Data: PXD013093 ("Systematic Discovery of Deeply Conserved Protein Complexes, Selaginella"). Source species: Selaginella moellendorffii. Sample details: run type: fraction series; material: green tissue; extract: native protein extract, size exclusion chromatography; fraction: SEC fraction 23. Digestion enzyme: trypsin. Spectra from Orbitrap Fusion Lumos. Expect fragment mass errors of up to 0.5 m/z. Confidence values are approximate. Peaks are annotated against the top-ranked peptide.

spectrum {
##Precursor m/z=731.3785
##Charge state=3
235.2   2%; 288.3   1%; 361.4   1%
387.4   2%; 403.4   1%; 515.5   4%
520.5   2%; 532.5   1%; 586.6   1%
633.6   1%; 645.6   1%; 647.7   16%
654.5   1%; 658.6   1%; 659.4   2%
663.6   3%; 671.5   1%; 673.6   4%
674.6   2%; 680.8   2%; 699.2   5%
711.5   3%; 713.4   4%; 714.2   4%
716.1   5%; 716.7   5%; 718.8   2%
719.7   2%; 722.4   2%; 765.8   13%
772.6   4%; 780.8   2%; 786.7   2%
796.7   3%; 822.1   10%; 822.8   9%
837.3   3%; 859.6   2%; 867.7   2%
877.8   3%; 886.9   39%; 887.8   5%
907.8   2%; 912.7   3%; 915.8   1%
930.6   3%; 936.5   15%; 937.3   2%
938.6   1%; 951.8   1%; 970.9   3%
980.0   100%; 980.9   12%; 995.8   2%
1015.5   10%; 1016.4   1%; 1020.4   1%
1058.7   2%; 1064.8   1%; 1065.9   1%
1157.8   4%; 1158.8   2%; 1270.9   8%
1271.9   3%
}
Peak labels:
716.1,y11++
765.8,y12++
822.1,y13++
886.9,y14++
936.5,y15++
980.0,y16++
1015.5,y17++
647.7,y16-H2O+++ or y16-NH3+++
Match: YASVELVDEVIQIDKEWR
Match probability: 99%
Runners-up: -
Mods: none; Monoisotopic mass: 2191.1161 Da; Precursor mass error: -1.1 ppm; Explained intensity: 58%; Backbone bonds with an ion: 7 of 17; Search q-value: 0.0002; Measured neutral mass: 2191.114 Da; Residues the ladder does not order: D8-R18